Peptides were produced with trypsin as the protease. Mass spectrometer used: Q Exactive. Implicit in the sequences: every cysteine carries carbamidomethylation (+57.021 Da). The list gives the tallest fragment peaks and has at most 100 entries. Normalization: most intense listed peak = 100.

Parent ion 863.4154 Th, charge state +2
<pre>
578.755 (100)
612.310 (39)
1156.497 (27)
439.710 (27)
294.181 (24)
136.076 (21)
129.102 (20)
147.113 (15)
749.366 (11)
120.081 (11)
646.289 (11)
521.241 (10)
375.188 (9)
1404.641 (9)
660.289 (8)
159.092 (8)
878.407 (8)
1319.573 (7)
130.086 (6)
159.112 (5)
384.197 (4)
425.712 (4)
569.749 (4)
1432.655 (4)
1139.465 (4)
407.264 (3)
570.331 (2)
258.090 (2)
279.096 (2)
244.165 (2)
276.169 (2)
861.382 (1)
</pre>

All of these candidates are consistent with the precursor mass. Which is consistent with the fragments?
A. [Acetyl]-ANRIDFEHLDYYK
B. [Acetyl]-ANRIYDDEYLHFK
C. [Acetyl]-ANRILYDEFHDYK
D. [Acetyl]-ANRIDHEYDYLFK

Best fit: D
A count of matched b and y ions gives 3 for A, 4 for B, 2 for C and 16 for D.

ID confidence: very high
Identified fragments: 120.08 [Imm-F] | 129.10 [y1-H2O] | 130.09 [y1-NH3] | 136.08 [Imm-Y] | 147.11 [y1] | 276.17 [y2-H2O] | 279.10 [internal YD] | 294.18 [y2] | 375.19 [b6²⁺] | 384.20 [b3] | 407.26 [y3] | 439.71 [b7²⁺] | 521.24 [b8²⁺] | 569.75 [b9-H2O²⁺] | 570.33 [y4] | 578.76 [b9²⁺] | 612.31 [b5] | 660.29 [b10²⁺] | 749.37 [b6] | 861.38 [b7-NH3] | 878.41 [b7] | 1139.47 [b9-NH3] | 1156.50 [b9] | 1319.57 [b10] | 1432.66 [b11]